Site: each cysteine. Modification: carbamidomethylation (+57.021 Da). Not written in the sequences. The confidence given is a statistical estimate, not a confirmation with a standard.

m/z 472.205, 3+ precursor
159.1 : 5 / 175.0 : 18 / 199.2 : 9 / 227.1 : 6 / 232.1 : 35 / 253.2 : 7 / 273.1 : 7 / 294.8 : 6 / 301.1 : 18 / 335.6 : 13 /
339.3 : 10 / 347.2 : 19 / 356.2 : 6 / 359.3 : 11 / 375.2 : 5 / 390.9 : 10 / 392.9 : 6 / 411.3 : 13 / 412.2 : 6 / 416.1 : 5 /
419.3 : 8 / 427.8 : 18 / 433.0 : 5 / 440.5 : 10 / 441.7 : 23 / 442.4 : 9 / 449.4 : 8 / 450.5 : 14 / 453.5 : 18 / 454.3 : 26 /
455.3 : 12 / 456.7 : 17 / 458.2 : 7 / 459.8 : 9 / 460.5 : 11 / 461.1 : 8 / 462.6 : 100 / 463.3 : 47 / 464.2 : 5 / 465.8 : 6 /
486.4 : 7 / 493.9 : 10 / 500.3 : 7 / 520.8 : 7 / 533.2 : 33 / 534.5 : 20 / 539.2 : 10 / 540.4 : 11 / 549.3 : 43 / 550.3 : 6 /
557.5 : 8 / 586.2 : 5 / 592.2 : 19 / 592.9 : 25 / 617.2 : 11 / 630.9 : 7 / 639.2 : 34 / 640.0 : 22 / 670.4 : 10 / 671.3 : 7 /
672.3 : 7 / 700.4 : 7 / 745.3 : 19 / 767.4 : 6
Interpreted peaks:
232.1: y(2)
639.2: y(10)²⁺
533.2: y(4)
441.7: b(7)²⁺
592.2: b(9)²⁺
347.2: y(3)
745.3: b(6)
301.1: b(2)
175.0: y(1)
335.6: y(5)²⁺
617.2: b(5)
670.4: y(5)
493.9: y(8)²⁺
273.1: a(2)
458.2: a(4)
159.1: immonium W
First choice: HYQGMQHWN(deam)GR
Match confidence: very high
Modified residues: deamidation on N9; Monoisotopic mass: 1413.5997 Da; Intensity explained: 31%; Cleavages seen: 9 of 10; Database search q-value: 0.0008; Protein's organism: Trypanosoma brucei

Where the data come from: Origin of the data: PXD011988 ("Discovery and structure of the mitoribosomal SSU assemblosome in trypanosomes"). The sample material stems from Trypanosoma brucei brucei TREU927. Sample details: strain: TREU927; material: affinity-purified mitoribosomal small subunit assembly intermediate. Digestion enzyme: trypsin. Instrument | LTQ Orbitrap Elite. Fragments were measured at unit resolution, so match them within 0.5 m/z.